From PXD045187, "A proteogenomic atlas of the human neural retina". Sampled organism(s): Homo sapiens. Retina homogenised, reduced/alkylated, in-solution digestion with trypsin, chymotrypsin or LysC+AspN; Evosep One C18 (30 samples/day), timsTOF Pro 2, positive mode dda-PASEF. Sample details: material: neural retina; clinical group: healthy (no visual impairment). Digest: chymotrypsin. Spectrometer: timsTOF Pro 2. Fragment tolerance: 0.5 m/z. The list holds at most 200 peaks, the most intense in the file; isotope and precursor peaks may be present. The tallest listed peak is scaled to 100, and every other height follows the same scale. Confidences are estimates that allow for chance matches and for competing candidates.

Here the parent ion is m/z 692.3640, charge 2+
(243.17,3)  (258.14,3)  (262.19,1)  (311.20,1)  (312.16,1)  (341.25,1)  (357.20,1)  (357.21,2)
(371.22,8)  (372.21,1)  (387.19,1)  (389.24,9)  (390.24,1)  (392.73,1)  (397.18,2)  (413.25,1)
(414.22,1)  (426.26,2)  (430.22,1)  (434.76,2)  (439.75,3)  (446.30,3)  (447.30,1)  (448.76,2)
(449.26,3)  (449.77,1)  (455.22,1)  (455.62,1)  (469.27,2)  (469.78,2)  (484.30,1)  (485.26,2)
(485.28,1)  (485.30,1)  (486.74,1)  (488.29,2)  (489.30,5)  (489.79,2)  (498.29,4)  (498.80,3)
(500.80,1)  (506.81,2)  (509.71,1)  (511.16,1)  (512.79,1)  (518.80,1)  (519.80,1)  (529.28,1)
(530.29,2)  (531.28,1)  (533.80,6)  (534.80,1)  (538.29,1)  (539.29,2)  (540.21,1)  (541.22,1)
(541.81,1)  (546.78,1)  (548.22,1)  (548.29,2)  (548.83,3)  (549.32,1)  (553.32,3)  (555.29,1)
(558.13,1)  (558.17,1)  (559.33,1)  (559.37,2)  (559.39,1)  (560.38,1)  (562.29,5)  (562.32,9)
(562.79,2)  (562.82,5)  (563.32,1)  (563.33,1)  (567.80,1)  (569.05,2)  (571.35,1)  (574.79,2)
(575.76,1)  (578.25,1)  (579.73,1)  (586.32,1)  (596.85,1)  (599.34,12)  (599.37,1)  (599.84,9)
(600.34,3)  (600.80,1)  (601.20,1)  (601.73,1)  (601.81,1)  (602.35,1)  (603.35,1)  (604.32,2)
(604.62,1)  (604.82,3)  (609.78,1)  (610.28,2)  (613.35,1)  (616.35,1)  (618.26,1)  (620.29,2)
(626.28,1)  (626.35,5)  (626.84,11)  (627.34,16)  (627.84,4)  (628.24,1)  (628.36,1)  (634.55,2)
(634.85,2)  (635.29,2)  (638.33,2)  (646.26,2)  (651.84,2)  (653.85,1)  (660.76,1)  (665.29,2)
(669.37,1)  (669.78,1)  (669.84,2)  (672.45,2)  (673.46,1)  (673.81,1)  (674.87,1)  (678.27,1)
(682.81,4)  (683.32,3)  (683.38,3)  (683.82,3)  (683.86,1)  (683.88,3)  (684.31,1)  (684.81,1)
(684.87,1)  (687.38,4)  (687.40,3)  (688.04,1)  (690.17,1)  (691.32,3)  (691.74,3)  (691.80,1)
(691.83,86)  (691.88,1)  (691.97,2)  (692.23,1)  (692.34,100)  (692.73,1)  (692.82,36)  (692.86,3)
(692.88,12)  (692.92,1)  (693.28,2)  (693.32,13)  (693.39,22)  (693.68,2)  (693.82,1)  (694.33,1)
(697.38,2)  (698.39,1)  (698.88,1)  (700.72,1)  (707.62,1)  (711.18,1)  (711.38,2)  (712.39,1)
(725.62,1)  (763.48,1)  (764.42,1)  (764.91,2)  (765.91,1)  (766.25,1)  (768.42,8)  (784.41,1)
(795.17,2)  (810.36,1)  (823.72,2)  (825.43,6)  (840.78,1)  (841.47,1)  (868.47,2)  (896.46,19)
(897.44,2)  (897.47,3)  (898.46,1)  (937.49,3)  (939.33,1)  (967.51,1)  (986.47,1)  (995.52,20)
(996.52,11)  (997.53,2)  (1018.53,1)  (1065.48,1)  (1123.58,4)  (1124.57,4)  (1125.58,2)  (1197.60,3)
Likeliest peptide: SVPRGEAAGAVQEL - almost certain
Precursor mass error: -1.4 ppm; Share of listed intensity explained: 21%; Backbone bonds with an ion: 9 of 13; Organism: Homo sapiens; Neutral mass: 1382.713 Da; Specificity: one end was not made by the enzyme; Stretches of unproven order: S1-V2, P3-E6
Ions assigned: y3 +QEL (389.24) | y4 +V (488.29) | y5 +A (559.37) | y6 +G (616.35) | y7 +A (687.38) | y12 (1197.60) | b6 (626.35) | b7 +A (697.38) | b8 +A (768.42) | b9 +G (825.43) | b10 +A (896.46) | b11 +V (995.52) | b12 +Q (1123.58) | b12++ (562.32) | b13++ +E (626.84) | y2-H2O (243.17) | y3-H2O (371.22) | a5 (469.27) | y6-NH3 or y12++ (599.34) | precursor-H2O++ (683.32) | y3-H2O isotope (372.21) | y3 isotope (390.24) | b10 isotope (897.44) | b11 isotope (996.52)